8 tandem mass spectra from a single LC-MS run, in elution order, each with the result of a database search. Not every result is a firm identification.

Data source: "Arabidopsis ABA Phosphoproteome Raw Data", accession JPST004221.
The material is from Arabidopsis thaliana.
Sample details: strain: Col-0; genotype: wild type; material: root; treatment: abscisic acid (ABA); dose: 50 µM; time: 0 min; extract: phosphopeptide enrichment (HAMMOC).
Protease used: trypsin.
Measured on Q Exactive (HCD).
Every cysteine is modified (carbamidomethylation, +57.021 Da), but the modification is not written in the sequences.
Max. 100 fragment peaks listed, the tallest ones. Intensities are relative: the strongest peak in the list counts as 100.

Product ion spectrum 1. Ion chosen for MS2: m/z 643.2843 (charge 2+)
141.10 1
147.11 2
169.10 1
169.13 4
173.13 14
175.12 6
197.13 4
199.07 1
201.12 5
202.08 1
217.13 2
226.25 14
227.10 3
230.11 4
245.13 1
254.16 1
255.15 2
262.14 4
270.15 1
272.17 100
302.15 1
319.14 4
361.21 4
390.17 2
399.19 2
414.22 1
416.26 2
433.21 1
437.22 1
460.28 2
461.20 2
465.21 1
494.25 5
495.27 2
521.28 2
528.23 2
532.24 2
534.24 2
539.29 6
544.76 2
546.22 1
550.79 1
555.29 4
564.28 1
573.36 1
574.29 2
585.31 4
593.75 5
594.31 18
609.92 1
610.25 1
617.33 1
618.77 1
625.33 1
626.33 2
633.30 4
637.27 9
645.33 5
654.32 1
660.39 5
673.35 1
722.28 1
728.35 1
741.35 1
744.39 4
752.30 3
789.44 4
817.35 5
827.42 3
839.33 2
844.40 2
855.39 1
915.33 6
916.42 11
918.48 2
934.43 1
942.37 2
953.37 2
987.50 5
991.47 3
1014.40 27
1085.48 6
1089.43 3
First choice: VPFGYS[Phospho]PADPR [0.99]
Molecular formula: C56H81N14O19P; Monoisotopic mass: 1284.5540 Da; Neutral mass: 1284.554 Da
Fragment assignments: y1+ at 175.12, y2+ at 272.17, y5+ at 555.29, y6+ at 722.28, y8+ at 942.37, y9+ at 1089.43, y10++ at 593.75, b2+ at 197.13, b5+ at 564.28, b9+ at 1014.40, y2-H2O+ at 254.16, y2-NH3+ at 255.15, y8-H3PO4+ at 844.40, y9-H3PO4+ at 991.47, y10-H3PO4++ at 544.76, b6-H3PO4+ at 633.30, b9-H3PO4+ at 916.42, a2+ at 169.13, int(PA-CO) at 141.10, int(PA) at 169.10, int(PF-CO) at 217.13, int(PF) at 245.13, int(PFG) at 302.15, int(PFGY) at 465.21

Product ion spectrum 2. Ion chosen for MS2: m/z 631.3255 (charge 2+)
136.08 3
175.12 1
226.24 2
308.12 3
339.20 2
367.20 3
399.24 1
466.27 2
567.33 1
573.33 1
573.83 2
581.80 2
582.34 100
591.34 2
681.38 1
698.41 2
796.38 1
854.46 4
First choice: [Gln->pyro-Glu]-QAALVLNAS[Phospho]RR [0.90]
Molecular formula: C50H89N18O18P; Monoisotopic mass: 1260.6340 Da; Neutral mass: 1260.636 Da
Fragment assignments: y1+ at 175.12, y6+ at 796.38, b4+ at 367.20, b5+ at 466.27, y6-H3PO4+ at 698.41, y7-H3PO4++ at 399.24, a4+ at 339.20, parent-H3PO4++ at 582.34

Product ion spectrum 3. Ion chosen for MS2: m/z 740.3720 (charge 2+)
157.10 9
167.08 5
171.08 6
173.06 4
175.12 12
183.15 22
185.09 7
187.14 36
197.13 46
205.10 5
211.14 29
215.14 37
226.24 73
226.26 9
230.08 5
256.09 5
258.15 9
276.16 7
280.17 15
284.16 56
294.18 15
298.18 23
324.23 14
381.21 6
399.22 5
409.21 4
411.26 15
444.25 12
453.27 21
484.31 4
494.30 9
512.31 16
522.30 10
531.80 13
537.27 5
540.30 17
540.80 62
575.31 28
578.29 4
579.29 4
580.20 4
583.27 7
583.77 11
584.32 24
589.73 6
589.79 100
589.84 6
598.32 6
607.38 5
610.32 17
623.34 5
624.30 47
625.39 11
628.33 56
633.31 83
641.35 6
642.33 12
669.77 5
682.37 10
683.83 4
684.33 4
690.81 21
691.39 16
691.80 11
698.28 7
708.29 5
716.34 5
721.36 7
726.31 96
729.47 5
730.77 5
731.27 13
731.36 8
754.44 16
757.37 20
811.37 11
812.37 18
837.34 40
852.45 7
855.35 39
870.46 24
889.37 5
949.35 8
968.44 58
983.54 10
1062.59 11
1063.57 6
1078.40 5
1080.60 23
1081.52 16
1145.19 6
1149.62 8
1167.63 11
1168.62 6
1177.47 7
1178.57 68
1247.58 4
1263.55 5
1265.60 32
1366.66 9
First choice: ITSPLLEPSS[Phospho]VEK [0.85]; else ITSPLLEPS[Phospho]SVEK [0.10]
Positional isomers that this scan does not fully resolve.
Molecular formula: C62H107N14O25P; Monoisotopic mass: 1478.7269 Da; Neutral mass: 1478.729 Da
Fragment assignments for the first candidate: y2+ at 276.16, y6+ at 726.31, y7+ at 855.35, y8+ at 968.44, y9+ at 1081.52, y10+ at 1178.57, y10++ at 589.79, y11+ at 1265.60, y11++ at 633.31, y12+ at 1366.66, y12++ at 683.83, b2+ at 215.14, b4+ at 399.22, b5+ at 512.31, b6+ at 625.39, b7+ at 754.44, y2-H2O+ at 258.15, y4-H3PO4+ at 444.25, y6-H3PO4+ at 628.33, y6-H2O+ at 708.29, y7-H3PO4+ at 757.37, y7-H2O+ at 837.34, y8-H3PO4+ at 870.46, y9-H3PO4+ at 983.54, y10-H3PO4+ at 1080.60, y10-H3PO4++ at 540.80, y11-H3PO4+ at 1167.63, y11-H2O+ at 1247.58, y11-H3PO4++ at 584.32, y11-H2O++ at 624.30, b2-H2O+ at 197.13, b3-H2O+ at 284.16, b4-H2O+ at 381.21, b5-H2O+ at 494.30, b6-H2O+ at 607.38, a2+ at 187.14, a5+ at 484.31, parent-H3PO4++ at 691.39, parent-H2O++ at 731.36, int(SP-CO) at 157.10, int(SP-H2O) at 167.08, int(PL-CO) at 183.15, int(SP) at 185.09, int(PL) at 211.14, int(SPL-H2O) at 280.17, int(SPL) at 298.18, int(PLL) at 324.23, int(SPLL) at 411.26, int(PLLE) at 453.27, int(PSS[Phospho]VE) at 580.20, y12++ iso1 at 684.33

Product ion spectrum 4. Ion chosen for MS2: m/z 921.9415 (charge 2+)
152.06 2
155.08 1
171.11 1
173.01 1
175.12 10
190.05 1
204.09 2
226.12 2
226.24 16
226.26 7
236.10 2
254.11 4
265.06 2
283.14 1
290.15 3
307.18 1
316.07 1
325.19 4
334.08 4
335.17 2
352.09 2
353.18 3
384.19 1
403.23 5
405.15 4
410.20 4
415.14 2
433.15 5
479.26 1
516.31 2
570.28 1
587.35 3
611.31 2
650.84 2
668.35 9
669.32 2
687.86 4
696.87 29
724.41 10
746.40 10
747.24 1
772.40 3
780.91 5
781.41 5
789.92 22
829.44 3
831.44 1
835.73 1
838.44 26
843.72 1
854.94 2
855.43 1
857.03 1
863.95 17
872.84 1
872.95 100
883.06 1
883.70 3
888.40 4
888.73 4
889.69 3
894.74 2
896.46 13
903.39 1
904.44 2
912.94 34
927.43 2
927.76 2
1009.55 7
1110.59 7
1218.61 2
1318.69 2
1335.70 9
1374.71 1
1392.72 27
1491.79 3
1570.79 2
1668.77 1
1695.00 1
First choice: S[Phospho]PSVGPQTLGDHAILDR [0.98]
Molecular formula: C75H124N23O29P; Monoisotopic mass: 1841.8673 Da; Neutral mass: 1841.868 Da
Fragment assignments: y1+ at 175.12, y2+ at 290.15, y3+ at 403.23, y4+ at 516.31, y5+ at 587.35, y6+ at 724.41, y8+ at 896.46, y9+ at 1009.55, y10+ at 1110.59, y12+ at 1335.70, y12++ at 668.35, y13+ at 1392.72, y13++ at 696.87, y14+ at 1491.79, y14++ at 746.40, y15++ at 789.92, y16++ at 838.44, b2+ at 265.06, b3+ at 352.09, b16+ at 1668.77, y11-NH3++ at 611.31, y12-NH3+ at 1318.69, y13-H2O+ at 1374.71, y13-H2O++ at 687.86, y15-H2O++ at 780.91, y16-H2O++ at 829.44, b3-H3PO4+ at 254.11, b3-H2O+ at 334.08, b4-H3PO4+ at 353.18, b4-H2O+ at 433.15, b5-H3PO4+ at 410.20, b16-H3PO4+ at 1570.79, parent-H3PO4++ at 872.95, parent-H2O++ at 912.94, int(GP) at 155.08, int(LG) at 171.11, int(PQ) at 226.12, int(GPQ) at 283.14, int(GPQT) at 384.19, y15-H2O++ iso1 at 781.41

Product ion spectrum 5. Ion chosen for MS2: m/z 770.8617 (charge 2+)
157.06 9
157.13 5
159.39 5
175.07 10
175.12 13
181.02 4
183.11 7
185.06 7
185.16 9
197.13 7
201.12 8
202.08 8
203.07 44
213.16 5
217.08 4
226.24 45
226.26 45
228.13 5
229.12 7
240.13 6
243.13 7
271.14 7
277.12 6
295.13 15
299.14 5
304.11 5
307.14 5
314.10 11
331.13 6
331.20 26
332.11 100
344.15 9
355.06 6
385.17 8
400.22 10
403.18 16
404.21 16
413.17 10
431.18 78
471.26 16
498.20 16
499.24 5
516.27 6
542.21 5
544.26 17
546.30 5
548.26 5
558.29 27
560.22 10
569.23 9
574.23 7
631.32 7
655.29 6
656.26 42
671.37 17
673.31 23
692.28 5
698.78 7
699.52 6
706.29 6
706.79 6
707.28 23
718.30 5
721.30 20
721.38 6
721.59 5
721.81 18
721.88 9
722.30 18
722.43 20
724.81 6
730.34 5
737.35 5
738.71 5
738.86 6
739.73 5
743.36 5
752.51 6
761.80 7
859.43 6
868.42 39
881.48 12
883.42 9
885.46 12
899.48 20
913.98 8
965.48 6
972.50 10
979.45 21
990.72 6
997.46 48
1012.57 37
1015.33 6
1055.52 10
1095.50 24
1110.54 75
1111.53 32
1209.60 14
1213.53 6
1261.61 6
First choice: SDEVIEVLSAS[Phospho]PSK [0.90]; else SDEVIEVLSASPS[Phospho]K [0.10]
Positional isomers that this scan does not fully resolve.
Molecular formula: C62H106N15O28P; Monoisotopic mass: 1539.7069 Da; Neutral mass: 1539.709 Da
Fragment assignments for the first candidate: y3+ at 331.20, y4+ at 498.20, y5+ at 569.23, y6+ at 656.26, y8+ at 868.42, y9+ at 997.46, y10+ at 1110.54, b2+ at 203.07, b3+ at 332.11, b4+ at 431.18, b5+ at 544.26, b6+ at 673.31, b8+ at 885.46, y4-H3PO4+ at 400.22, y5-H3PO4+ at 471.26, y6-H3PO4+ at 558.29, y7-H3PO4+ at 671.37, y9-H3PO4+ at 899.48, y9-H2O+ at 979.45, y10-H3PO4+ at 1012.57, b2-H2O+ at 185.06, b3-H2O+ at 314.10, b4-H2O+ at 413.17, b6-H2O+ at 655.29, a2+ at 175.07, a3+ at 304.11, a4+ at 403.18, a5+ at 516.27, int(LS-H2O) at 183.11, int(VI-CO) at 185.16, int(LS) at 201.12, int(VI) at 213.16, int(EV) at 229.12, int(IE) at 243.13, int(DEV) at 344.15

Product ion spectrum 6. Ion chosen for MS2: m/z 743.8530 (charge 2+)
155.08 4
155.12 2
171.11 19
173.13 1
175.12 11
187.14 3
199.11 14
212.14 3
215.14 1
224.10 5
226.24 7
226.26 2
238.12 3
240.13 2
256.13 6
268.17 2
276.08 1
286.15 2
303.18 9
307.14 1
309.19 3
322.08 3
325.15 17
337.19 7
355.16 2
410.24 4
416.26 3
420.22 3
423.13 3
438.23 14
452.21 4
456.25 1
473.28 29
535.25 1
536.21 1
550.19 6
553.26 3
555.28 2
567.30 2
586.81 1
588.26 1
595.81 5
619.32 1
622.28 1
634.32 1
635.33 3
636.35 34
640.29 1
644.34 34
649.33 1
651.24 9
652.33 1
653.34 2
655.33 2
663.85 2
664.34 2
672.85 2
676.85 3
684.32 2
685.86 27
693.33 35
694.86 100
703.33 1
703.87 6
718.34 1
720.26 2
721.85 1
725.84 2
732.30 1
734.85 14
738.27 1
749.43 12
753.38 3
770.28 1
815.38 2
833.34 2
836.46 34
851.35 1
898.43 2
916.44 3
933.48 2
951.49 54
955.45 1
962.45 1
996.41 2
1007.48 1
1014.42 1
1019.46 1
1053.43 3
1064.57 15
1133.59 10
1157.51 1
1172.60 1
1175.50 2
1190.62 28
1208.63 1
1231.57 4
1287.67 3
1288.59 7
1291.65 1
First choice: TPGS[Phospho]IDSLYGLQR [0.99]
Molecular formula: C61H100N17O24P; Monoisotopic mass: 1485.6865 Da; Neutral mass: 1485.691 Da
Fragment assignments: y1+ at 175.12, y2+ at 303.18, y3+ at 416.26, y4+ at 473.28, y5+ at 636.35, y6+ at 749.43, y7+ at 836.46, y8+ at 951.49, y9+ at 1064.57, y10+ at 1231.57, y11+ at 1288.59, y12++ at 693.33, b2+ at 199.11, b3+ at 256.13, b4+ at 423.13, b5+ at 536.21, b6+ at 651.24, b7+ at 738.27, b8+ at 851.35, b9+ at 1014.42, y2-NH3+ at 286.15, y4-NH3+ at 456.25, y5-NH3+ at 619.32, y8-H2O+ at 933.48, y10-H3PO4+ at 1133.59, y10-H3PO4++ at 567.30, y11-H3PO4+ at 1190.62, y11-H3PO4++ at 595.81, y12-H3PO4+ at 1287.67, y12-H3PO4++ at 644.34, y12-H2O++ at 684.32, b3-H2O+ at 238.12, b4-H3PO4+ at 325.15, b5-H3PO4+ at 438.23, b6-H3PO4+ at 553.26, b7-H3PO4+ at 640.29, b7-H2O+ at 720.26, b8-H3PO4+ at 753.38, b8-H2O+ at 833.34, b9-H3PO4+ at 916.44, b9-H2O+ at 996.41, b10-H2O+ at 1053.43, a2+ at 171.11, parent-H3PO4++ at 694.86, parent-H2O++ at 734.85, int(PG) at 155.08, int(PGS[Phospho]) at 322.08, int(PGS[Phospho]ID) at 550.19

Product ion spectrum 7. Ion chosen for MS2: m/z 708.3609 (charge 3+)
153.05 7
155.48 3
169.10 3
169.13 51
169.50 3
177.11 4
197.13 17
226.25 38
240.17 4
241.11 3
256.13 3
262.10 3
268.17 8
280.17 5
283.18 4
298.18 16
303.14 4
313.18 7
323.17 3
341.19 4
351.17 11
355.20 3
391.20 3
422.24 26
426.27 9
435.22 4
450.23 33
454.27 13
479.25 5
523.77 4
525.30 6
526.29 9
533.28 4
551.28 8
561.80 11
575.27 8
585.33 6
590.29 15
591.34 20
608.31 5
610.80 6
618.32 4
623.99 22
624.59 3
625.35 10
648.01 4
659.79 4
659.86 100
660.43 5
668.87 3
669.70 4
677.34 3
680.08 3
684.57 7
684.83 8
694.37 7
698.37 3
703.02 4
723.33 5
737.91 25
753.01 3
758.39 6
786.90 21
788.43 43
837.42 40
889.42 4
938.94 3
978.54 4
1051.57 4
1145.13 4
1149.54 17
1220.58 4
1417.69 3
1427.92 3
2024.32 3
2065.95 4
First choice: [Gln->pyro-Glu]-QAAPVTGVPVAPTLDQRPS[Phospho]R [0.90]
Molecular formula: C89H148N27O31P; Monoisotopic mass: 2122.0572 Da; Neutral mass: 2122.061 Da
Fragment assignments: y5+ at 723.33, y9+ at 1149.54, y9++ at 575.27, y10+ at 1220.58, y10++ at 610.80, y13++ at 758.39, y14++ at 786.90, y15++ at 837.42, y17+++ at 623.99, b4+ at 351.17, b5+ at 450.23, b6+ at 551.28, b7+ at 608.31, y3-H3PO4+ at 341.19, y5-H3PO4+ at 625.35, y5-H3PO4++ at 313.18, y9-H3PO4+ at 1051.57, y9-H3PO4++ at 526.29, y10-H3PO4++ at 561.80, y12-H3PO4++ at 659.86, y14-H3PO4++ at 737.91, y15-H3PO4++ at 788.43, b6-H2O+ at 533.28, b7-H2O+ at 590.29, a4+ at 323.17, a5+ at 422.24, int(AP) at 169.10, int(PV-CO) at 169.13, int(PV) at 197.13, int(APV) at 268.17, int(PVT-H2O) at 280.17, int(PVT) at 298.18, int(PVTG) at 355.20, int(PVTGV) at 454.27

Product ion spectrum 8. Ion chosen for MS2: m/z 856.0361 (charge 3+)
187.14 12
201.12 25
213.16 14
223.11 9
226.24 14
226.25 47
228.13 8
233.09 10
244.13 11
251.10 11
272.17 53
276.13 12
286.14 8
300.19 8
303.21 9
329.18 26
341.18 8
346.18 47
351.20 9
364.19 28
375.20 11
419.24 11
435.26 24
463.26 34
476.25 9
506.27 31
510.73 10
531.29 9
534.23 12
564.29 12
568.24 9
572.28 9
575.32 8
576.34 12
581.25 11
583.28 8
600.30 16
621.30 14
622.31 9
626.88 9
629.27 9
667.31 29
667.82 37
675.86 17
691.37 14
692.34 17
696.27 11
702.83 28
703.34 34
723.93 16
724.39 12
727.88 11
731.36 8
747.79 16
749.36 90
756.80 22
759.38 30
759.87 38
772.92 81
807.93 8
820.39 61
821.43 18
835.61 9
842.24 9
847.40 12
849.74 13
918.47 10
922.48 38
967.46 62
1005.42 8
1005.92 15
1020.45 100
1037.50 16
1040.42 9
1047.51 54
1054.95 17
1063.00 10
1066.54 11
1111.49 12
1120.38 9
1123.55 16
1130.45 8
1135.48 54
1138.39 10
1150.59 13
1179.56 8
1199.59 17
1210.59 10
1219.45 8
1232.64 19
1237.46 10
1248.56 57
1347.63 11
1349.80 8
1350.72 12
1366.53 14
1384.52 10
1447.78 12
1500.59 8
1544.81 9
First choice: AVS[Phospho]M[Oxidation]FSSSTTSSSSGVFAGADSPFR [0.55]; else AVSM[Oxidation]FS[Phospho]SSTTSSSSGVFAGADSPFR [0.10]; else AVSM[Oxidation]FSS[Phospho]STTSSSSGVFAGADSPFR [0.05]; else other [0.30]
Positional isomers that this scan does not fully resolve.
Neutral mass: 2565.086 Da
Fragment assignments for the first candidate: y3+ at 419.24, y4+ at 506.27, y5+ at 621.30, y6+ at 692.34, y7+ at 749.36, y8+ at 820.39, y9+ at 967.46, y10+ at 1066.54, y11+ at 1123.55, y12+ at 1210.59, b5-H3PO4+ at 534.23